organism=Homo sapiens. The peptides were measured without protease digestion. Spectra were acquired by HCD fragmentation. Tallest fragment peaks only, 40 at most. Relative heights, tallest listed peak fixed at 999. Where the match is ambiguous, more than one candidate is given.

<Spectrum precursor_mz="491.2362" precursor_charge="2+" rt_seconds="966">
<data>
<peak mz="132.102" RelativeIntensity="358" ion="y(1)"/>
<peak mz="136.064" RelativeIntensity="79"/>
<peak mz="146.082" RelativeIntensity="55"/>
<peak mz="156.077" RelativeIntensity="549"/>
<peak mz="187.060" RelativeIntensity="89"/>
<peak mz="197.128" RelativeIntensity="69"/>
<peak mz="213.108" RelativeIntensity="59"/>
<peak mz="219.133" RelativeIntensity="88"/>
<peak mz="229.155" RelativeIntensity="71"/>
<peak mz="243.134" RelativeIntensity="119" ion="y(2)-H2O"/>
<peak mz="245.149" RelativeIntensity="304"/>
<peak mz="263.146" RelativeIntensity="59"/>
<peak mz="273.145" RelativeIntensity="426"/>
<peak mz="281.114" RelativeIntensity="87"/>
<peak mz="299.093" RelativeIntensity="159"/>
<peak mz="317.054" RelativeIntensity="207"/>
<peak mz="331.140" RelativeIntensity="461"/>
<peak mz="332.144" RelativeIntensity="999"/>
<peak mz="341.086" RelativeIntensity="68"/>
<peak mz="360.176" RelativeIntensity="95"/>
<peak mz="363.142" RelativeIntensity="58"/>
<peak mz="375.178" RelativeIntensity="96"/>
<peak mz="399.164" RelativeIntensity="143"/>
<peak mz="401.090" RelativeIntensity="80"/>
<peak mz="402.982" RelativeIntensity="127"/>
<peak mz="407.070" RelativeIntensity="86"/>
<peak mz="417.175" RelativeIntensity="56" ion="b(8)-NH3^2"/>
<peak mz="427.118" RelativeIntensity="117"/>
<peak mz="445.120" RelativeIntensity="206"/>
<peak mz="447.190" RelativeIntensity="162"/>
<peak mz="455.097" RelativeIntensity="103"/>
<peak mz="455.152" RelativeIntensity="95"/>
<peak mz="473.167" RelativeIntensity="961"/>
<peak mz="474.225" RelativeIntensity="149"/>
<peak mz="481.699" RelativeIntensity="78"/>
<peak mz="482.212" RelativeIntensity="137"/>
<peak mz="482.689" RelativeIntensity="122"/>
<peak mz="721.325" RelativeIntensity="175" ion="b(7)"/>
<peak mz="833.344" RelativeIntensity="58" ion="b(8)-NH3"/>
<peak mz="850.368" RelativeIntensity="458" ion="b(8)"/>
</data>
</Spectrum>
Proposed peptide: (ac)-AEIHNGGEL, 0.75 / none of these, 0.25
Observed mass: 980.458 Da